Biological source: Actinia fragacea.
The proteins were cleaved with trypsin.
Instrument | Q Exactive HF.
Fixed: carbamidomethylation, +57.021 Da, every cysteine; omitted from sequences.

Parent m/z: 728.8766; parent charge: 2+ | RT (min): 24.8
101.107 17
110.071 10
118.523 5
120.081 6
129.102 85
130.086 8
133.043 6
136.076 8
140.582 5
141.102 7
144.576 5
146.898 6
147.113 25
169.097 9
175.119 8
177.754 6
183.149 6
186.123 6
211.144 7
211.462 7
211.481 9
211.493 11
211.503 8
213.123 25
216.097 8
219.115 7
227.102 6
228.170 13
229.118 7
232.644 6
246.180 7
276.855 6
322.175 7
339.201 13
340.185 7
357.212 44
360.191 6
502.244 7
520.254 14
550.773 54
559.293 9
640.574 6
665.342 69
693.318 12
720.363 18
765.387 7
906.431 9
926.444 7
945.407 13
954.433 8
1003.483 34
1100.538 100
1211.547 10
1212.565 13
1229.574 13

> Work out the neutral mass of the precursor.
Neutral mass = 2 × (m/z − 1.00728) = 1455.739 Da.

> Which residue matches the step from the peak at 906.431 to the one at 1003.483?
For a gap of 97.052, the match is proline (P), with residue mass 97.053.

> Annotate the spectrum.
{"y1 +K": 147.113, "y2 +V": 246.180, "y4 +CN": 520.254, "y6 +SL": 720.363, "y8 +AD": 906.431, "y9 +P": 1003.483, "y9²⁺": 502.244, "y10 +P": 1100.538, "y10²⁺": 550.773, "y11 +E": 1229.574, "b2 +KV": 228.170, "b3 +E": 357.212, "y1-H2O": 129.102, "y1-NH3": 130.086, "y11-NH3": 1212.565, "b2-NH3": 211.144, "b3-H2O": 339.201, "b3-NH3": 340.185, "b7-H2O²⁺": 360.191, "a1": 101.107, "PA-CO internal": 141.102, "PA internal": 169.097, "EP internal": 227.102, "VE internal": 229.118, "immonium C(cam)": 133.043}

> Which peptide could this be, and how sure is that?
KVEPPADSLCNVK, probability 99%

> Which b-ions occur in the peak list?
b2 and b3.

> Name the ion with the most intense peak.
m/z 1100.538 is identified as y10, representing the last 10 residues (PPADSLCNVK), charge 1+.